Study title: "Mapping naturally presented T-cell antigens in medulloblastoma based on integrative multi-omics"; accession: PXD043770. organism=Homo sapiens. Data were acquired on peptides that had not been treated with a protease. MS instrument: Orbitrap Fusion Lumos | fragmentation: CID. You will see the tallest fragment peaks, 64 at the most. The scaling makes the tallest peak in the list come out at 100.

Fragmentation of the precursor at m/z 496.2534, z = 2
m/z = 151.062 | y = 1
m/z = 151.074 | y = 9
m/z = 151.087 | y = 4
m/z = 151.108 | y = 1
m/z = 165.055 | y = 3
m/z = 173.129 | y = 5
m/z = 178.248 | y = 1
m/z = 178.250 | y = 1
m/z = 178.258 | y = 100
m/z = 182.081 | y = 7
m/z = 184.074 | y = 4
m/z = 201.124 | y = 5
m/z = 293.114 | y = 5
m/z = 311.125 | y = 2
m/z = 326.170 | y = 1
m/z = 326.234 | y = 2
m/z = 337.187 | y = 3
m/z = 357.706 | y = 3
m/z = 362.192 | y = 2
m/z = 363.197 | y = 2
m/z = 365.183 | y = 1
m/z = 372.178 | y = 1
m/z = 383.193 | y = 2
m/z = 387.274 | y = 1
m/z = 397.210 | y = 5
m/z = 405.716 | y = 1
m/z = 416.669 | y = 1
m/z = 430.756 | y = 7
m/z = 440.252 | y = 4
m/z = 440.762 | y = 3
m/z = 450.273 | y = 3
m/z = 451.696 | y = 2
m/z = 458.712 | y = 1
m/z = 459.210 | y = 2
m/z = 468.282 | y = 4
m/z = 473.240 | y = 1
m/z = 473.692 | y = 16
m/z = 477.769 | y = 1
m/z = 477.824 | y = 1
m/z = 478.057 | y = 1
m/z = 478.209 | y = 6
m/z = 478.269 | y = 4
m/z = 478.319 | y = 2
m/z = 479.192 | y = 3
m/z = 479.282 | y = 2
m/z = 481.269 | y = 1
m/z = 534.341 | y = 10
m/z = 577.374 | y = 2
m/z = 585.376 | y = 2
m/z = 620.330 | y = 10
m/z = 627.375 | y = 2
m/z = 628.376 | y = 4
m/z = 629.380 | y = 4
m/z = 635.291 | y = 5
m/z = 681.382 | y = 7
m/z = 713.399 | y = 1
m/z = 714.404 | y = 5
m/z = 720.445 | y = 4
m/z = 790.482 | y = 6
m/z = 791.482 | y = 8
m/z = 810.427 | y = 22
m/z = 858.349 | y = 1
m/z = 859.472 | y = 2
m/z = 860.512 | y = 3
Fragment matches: y1 182.08; y2-H2O 293.11; y2 311.13; b3 372.18; y5 620.33; b6 681.38; b7 810.43
Sequence: EEIPVLEY (confidence 85%) / other (confidence 15%)
Molecular formula: C46H70N8O16
Calculated monoisotopic mass: 990.4910 Da
Share of listed intensity explained: 16%
Cleavages seen: 3 of 7
Precursor neutral mass: 990.492 Da
Another precursor seems to contribute: SLASVFVRL (2+), giving b2 201.12; y3 387.27; y4 534.34; y6 720.45; y7 791.48